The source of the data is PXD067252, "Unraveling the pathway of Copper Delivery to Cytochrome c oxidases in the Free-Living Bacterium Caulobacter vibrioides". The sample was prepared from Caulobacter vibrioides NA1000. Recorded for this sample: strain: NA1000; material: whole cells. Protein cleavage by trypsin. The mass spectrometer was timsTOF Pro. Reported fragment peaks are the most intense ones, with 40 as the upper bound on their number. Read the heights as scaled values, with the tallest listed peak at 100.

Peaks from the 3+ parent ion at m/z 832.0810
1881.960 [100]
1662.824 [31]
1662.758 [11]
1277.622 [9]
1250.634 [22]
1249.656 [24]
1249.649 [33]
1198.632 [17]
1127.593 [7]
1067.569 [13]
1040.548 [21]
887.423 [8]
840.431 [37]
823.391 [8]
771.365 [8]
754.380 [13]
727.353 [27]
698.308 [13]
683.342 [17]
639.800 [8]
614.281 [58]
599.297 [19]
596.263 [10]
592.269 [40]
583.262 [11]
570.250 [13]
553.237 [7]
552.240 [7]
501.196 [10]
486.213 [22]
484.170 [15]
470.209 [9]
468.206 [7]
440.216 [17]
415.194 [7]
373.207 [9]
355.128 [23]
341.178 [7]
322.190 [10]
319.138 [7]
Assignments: 322.190 (y2+), 599.297 (y4+), 727.353 (y5+), 840.431 (y6+), 1040.548 (y8+), 1127.593 (y9+), 1198.632 (y10+), 486.213 (b5+), 614.281 (b6+), 355.128 (b4-H2O+), 468.206 (b5-H2O+), 596.263 (b6-H2O+), 373.207 (TLAS internal), 683.342 (PENQTL internal)
Suggested sequence: EGADIQPENQTLASVTIQNYFR (0.90)
Modifications: none
Calculated monoisotopic mass: 2493.2136 Da
Precursor error: +3.0 ppm
Share of listed intensity explained: 39%
From protein: Protein translocase subunit SecA (secA, B8H392)
Position in protein: 351-372
Taxon: Caulobacter vibrioides